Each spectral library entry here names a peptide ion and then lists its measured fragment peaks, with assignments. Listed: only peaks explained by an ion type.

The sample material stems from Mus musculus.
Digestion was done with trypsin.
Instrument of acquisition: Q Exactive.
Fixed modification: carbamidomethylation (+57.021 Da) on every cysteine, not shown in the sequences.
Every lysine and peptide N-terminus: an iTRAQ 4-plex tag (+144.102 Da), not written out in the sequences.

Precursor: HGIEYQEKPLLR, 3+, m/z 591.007
mass_to_charge=110.071 rel_int=51 assignment=H immonium
mass_to_charge=136.076 rel_int=24 assignment=Y immonium
mass_to_charge=145.108 rel_int=100 assignment=tag ion
mass_to_charge=158.092 rel_int=11 assignment=y_1-NH3
mass_to_charge=175.119 rel_int=86 assignment=y_1
mass_to_charge=300.154 rel_int=10 assignment=internal-GIE
mass_to_charge=385.772 rel_int=24 assignment=y_5++
mass_to_charge=452.274 rel_int=11 assignment=b_3
mass_to_charge=498.340 rel_int=55 assignment=y_4
mass_to_charge=581.317 rel_int=17 assignment=b_4
mass_to_charge=595.854 rel_int=25 assignment=y_8++
mass_to_charge=637.345 rel_int=12 assignment=b_8++
mass_to_charge=660.376 rel_int=16 assignment=y_9++
mass_to_charge=745.430 rel_int=54 assignment=y_11++
mass_to_charge=770.537 rel_int=31 assignment=y_5
mass_to_charge=899.580 rel_int=25 assignment=y_6
mass_to_charge=1027.638 rel_int=21 assignment=y_7
mass_to_charge=1190.702 rel_int=29 assignment=y_8
mass_to_charge=1319.744 rel_int=22 assignment=y_9
mass_to_charge=1432.827 rel_int=12 assignment=y_10
mass_to_charge=1489.851 rel_int=21 assignment=y_11
Certainty: 0.99

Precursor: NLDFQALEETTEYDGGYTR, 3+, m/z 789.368
mass_to_charge=101.071 rel_int=12 assignment=Q immonium
mass_to_charge=102.055 rel_int=12 assignment=E immonium
mass_to_charge=120.081 rel_int=21 assignment=F immonium
mass_to_charge=136.076 rel_int=36 assignment=Y immonium
mass_to_charge=145.109 rel_int=16 assignment=tag ion
mass_to_charge=157.133 rel_int=9 assignment=internal-AL-CO
mass_to_charge=158.092 rel_int=7 assignment=y_1-NH3
mass_to_charge=175.119 rel_int=37 assignment=y_1
mass_to_charge=185.092 rel_int=20 assignment=internal-TT-H2O
mass_to_charge=185.128 rel_int=12 assignment=internal-AL
mass_to_charge=203.102 rel_int=12 assignment=internal-TT
mass_to_charge=213.087 rel_int=15 assignment=internal-ET-H2O
mass_to_charge=215.139 rel_int=10 assignment=internal-LE-CO
mass_to_charge=231.097 rel_int=10 assignment=internal-ET
mass_to_charge=241.082 rel_int=13 assignment=internal-EE-H2O
mass_to_charge=243.134 rel_int=13 assignment=internal-LE
mass_to_charge=259.092 rel_int=11 assignment=internal-EE
mass_to_charge=259.140 rel_int=7 assignment=y_2-NH3
mass_to_charge=259.153 rel_int=13 assignment=b_1
mass_to_charge=276.133 rel_int=7 assignment=internal-FQ
mass_to_charge=276.166 rel_int=8 assignment=y_2
mass_to_charge=278.113 rel_int=8 assignment=internal-GGY
mass_to_charge=372.235 rel_int=12 assignment=b_2
mass_to_charge=487.263 rel_int=95 assignment=b_3
mass_to_charge=553.272 rel_int=100 assignment=y_5
mass_to_charge=606.337 rel_int=10 assignment=a_4
mass_to_charge=634.332 rel_int=46 assignment=b_4
mass_to_charge=668.299 rel_int=28 assignment=y_6
mass_to_charge=734.395 rel_int=10 assignment=a_5
mass_to_charge=762.390 rel_int=89 assignment=b_5
mass_to_charge=831.360 rel_int=50 assignment=y_7
mass_to_charge=833.428 rel_int=99 assignment=b_6
mass_to_charge=942.397 rel_int=6 assignment=y_8-H2O
mass_to_charge=946.510 rel_int=16 assignment=b_7
mass_to_charge=960.406 rel_int=26 assignment=y_8
mass_to_charge=1061.453 rel_int=30 assignment=y_9
mass_to_charge=1075.555 rel_int=14 assignment=b_8
mass_to_charge=1162.494 rel_int=15 assignment=y_10
mass_to_charge=1291.546 rel_int=10 assignment=y_11
Certainty: 0.99

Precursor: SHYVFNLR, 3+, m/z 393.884
mass_to_charge=110.071 rel_int=29 assignment=H immonium
mass_to_charge=120.081 rel_int=33 assignment=F immonium
mass_to_charge=136.076 rel_int=100 assignment=Y immonium
mass_to_charge=145.108 rel_int=19 assignment=tag ion
mass_to_charge=158.092 rel_int=10 assignment=y_1-NH3
mass_to_charge=175.119 rel_int=34 assignment=y_1
mass_to_charge=185.104 rel_int=5 assignment=b_2++
mass_to_charge=200.139 rel_int=7 assignment=internal-NL-CO
mass_to_charge=204.145 rel_int=3 assignment=a_1
mass_to_charge=219.149 rel_int=3 assignment=internal-VF-CO
mass_to_charge=228.134 rel_int=3 assignment=internal-NL
mass_to_charge=232.141 rel_int=7 assignment=b_1
mass_to_charge=247.144 rel_int=3 assignment=internal-VF
mass_to_charge=262.118 rel_int=14 assignment=internal-FN
mass_to_charge=271.176 rel_int=10 assignment=y_2-NH3
mass_to_charge=288.203 rel_int=6 assignment=y_2
mass_to_charge=341.205 rel_int=10 assignment=a_2
mass_to_charge=351.189 rel_int=11 assignment=b_2-H2O
mass_to_charge=369.200 rel_int=25 assignment=b_2
mass_to_charge=385.219 rel_int=7 assignment=y_3-NH3
mass_to_charge=402.246 rel_int=19 assignment=y_3
mass_to_charge=504.268 rel_int=6 assignment=a_3
mass_to_charge=532.263 rel_int=3 assignment=b_3
mass_to_charge=549.314 rel_int=32 assignment=y_4
mass_to_charge=648.383 rel_int=10 assignment=y_5
Certainty: 0.99